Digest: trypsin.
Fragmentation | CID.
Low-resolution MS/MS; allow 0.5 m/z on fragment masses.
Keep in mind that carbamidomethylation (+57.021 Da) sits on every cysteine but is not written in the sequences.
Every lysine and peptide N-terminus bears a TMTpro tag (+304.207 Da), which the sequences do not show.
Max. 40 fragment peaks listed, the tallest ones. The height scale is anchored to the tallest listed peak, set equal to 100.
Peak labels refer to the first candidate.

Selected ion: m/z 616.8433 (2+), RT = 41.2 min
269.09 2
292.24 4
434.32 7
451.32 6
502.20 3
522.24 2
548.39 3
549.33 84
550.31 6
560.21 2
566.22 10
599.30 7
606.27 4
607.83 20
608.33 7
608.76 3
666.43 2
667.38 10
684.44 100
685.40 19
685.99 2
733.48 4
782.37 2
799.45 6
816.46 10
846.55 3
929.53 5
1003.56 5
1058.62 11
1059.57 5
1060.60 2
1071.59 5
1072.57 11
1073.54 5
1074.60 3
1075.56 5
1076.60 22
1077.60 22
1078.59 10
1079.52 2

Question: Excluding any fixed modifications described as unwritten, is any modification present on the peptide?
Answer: Nope.

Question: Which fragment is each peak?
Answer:
mz,ion
684.44,y6
799.45,y7 +D
434.32,b1 +E
549.33,b2 +D
606.27,b3 +G
816.46,b5 +PL
929.53,b6 +L
1058.62,b7 +E
666.43,y6-H2O
667.38,y6-NH3
607.83,precursor-H2O^2
550.31,b2+i
1059.57,b7+i

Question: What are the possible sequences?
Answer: EDGPLLER [0.99]

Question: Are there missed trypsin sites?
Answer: No missed cleavages.

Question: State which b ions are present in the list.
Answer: b1, b2, b3, b5, b6 and b7.

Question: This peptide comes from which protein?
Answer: tRNA (guanosine(18)-2'-O)-methyltransferase TARBP1 (TARBP1, Q13395), residues 155 to 162.

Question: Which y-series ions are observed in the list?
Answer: y6 and y7.